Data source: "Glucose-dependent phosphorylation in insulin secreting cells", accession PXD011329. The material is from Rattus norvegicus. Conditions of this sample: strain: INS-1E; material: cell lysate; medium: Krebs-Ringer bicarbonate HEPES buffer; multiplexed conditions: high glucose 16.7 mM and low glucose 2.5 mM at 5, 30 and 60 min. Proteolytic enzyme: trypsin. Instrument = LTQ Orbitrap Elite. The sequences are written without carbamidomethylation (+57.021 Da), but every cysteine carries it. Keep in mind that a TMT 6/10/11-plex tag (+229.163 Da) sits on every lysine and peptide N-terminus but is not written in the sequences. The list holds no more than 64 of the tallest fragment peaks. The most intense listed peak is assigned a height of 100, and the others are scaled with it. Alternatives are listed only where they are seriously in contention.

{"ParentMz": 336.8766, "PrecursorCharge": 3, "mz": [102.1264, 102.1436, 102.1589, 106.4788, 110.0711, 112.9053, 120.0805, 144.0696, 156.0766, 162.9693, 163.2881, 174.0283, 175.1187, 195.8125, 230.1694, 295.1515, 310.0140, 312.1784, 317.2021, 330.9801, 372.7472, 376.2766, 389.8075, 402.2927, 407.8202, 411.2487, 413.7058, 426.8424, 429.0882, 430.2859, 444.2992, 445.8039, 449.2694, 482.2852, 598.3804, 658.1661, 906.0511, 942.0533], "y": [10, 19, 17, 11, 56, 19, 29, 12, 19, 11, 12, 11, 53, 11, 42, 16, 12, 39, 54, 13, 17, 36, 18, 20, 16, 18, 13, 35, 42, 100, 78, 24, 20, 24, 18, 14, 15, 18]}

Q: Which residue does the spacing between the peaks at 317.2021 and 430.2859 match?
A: The gap is 113.0838, which matches leucine or isoleucine (L/I), residue mass 113.0841.

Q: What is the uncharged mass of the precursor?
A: Taking the proton mass 1.00728 off the m/z and then multiplying by 3 gives 1007.608 Da.

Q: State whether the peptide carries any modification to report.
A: No, none.

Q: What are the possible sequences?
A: SLPAVHR (prob. 0.99)

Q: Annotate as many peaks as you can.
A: 430.2859 is b2 | 110.0711 is immonium H | 317.2021 is b1 | 175.1187 is y1 | 230.1694 is cleaved tag | 312.1784 is y2 | 482.2852 is y4 | 402.2927 is a2 | 598.3804 is b4 | 411.2487 is y3 | 295.1515 is y2-NH3